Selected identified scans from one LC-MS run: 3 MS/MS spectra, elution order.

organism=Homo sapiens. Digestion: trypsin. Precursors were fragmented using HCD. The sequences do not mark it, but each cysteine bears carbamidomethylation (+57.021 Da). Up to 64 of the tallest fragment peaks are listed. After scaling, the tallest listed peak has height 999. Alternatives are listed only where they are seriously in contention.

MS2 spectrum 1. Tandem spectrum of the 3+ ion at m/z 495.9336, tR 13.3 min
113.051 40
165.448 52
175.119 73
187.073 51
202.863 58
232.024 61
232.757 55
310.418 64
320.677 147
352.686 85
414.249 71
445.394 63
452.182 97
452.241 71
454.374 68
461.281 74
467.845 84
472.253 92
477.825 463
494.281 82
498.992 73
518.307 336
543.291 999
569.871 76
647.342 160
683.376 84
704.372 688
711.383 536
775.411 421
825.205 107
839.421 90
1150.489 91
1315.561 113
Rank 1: RSLGEPAAGEGSAKR
Probability correct: 99%
Share of listed intensity explained: 66%; Bonds covered: 9 of 14
Fragment assignments: 175.119 -> y1, 187.073 -> int GE, 320.677 -> b6^2+, 352.686 -> y7^2+, 414.249 -> b4, 461.281 -> y4, 472.253 -> y10^2+, 518.307 -> y5, 543.291 -> b5, 647.342 -> y6, 704.372 -> y7, 711.383 -> b7, 775.411 -> y8

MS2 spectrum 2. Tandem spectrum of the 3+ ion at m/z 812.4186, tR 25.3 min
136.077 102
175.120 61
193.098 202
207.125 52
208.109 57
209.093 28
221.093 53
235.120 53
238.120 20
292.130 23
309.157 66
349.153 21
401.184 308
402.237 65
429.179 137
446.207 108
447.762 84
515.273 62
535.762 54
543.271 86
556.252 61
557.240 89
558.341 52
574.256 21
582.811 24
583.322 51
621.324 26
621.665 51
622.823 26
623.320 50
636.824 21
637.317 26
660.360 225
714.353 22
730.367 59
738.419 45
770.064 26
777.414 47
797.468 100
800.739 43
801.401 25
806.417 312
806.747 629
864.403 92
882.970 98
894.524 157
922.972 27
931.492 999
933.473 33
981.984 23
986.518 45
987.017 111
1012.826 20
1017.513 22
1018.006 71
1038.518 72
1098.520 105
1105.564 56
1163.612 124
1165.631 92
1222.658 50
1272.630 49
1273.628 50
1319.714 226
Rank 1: QPGYQPPNPHPGPSSPPAAPASKR
Probability correct: 99%
Share of listed intensity explained: 77%; Bonds covered: 12 of 23
Fragment assignments: 136.077 -> Y immonium, 175.120 -> y1, 193.098 -> int GY-CO, 207.125 -> int PH-CO, 208.109 -> b2-H2O, 209.093 -> b2-NH3, 221.093 -> int GY, 235.120 -> int PH, 292.130 -> int YQ, 309.157 -> int PPN, 349.153 -> int GYQ, 429.179 -> b4-NH3, 446.207 -> b4, 447.762 -> y9^2+, 543.271 -> int PPNPH, 556.252 -> b5-H2O, 557.240 -> b5-NH3, 558.341 -> y5, 574.256 -> b5, 583.322 -> y12^2+, 660.360 -> y14^2+, 777.414 -> y16^2+, 797.468 -> y8, 806.417 -> precursor-H2O^3+, 806.747 -> precursor-NH3^3+, 864.403 -> b8-H2O, 882.970 -> y18^2+, 894.524 -> y9, 922.972 -> y19-NH3^2+, 931.492 -> y19^2+, 986.518 -> y20-H2O^2+, 987.017 -> y20-NH3^2+, 1098.520 -> b10-H2O, 1105.564 -> y22^2+, 1165.631 -> y12, 1222.658 -> y13, 1319.714 -> y14

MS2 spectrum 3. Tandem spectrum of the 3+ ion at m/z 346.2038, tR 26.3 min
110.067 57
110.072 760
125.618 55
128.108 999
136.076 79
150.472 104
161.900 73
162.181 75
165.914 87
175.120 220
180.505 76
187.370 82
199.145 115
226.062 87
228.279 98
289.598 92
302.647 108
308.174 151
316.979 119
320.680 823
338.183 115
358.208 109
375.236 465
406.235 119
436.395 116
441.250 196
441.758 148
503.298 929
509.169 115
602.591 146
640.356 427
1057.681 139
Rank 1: [Acetyl]-LAGLHQVTR
Probability correct: 99%
Share of listed intensity explained: 71%; Bonds covered: 5 of 8
Fragment assignments: 110.072 -> H immonium, 128.108 -> a1, 175.120 -> y1, 199.145 -> a2, 308.174 -> int GLH, 320.680 -> y5^2+, 358.208 -> y3-NH3, 375.236 -> y3, 441.250 -> y8^2+, 503.298 -> y4, 640.356 -> y5